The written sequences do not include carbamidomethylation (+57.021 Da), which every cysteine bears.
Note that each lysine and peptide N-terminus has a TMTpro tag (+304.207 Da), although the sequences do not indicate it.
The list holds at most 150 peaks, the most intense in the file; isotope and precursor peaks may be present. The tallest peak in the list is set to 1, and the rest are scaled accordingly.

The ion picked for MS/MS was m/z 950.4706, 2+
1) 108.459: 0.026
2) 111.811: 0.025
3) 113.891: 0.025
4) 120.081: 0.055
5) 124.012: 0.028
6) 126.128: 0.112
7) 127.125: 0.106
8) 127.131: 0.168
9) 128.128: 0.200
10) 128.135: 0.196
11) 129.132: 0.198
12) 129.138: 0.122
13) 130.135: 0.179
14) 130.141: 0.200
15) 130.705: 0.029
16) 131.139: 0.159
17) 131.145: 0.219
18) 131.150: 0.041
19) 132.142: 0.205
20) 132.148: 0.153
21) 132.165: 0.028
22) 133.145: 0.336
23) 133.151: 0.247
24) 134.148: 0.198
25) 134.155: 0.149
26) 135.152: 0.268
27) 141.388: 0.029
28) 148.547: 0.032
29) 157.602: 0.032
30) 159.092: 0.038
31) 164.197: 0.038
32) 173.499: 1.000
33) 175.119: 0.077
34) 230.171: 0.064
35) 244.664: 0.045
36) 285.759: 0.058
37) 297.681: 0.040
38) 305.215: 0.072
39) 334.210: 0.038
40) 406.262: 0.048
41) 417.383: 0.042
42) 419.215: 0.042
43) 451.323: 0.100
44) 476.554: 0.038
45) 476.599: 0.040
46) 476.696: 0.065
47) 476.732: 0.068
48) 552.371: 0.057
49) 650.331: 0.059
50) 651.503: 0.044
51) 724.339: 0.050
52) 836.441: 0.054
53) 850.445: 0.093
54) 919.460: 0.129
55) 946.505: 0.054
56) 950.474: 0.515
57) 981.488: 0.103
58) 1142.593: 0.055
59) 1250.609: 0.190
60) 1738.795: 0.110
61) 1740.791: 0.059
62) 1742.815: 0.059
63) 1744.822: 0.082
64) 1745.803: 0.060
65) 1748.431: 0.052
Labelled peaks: [(120.081, "Imm-F"), (126.128, "tag reporter"), (127.125, "tag reporter"), (127.131, "tag reporter"), (128.128, "tag reporter"), (128.135, "tag reporter"), (129.132, "tag reporter"), (129.138, "tag reporter"), (130.135, "tag reporter"), (130.141, "tag reporter"), (131.139, "tag reporter"), (131.145, "tag reporter"), (131.150, "tag reporter"), (132.142, "tag reporter"), (132.148, "tag reporter"), (133.145, "tag reporter"), (133.151, "tag reporter"), (134.148, "tag reporter"), (134.155, "tag reporter"), (135.152, "tag reporter"), (175.119, "y1"), (305.215, "tag ion"), (406.262, "b1"), (650.331, "b3"), (850.445, "b5"), (919.460, "y7"), (950.474, "precursor^2"), (981.488, "b6"), (1250.609, "y10")]
Suggested sequence: TEDSLMPEEEFLR
Match confidence: fairly confident, 90%
PTMs: only the fixed ones; Monoisotopic mass: 1898.9256 Da; Explained intensity: 64%; Cleavages seen: 5 of 12; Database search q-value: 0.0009; Protein: Splicing factor 3A subunit 1 (Sf3a1, Q8K4Z5); Protein's organism: Mus musculus; Precursor neutral mass: 1898.927 Da

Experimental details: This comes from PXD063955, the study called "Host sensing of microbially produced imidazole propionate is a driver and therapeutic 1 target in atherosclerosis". Sample species: Mus musculus. The protease used was trypsin. Mass spectrometer Orbitrap Fusion, fragmentation HCD.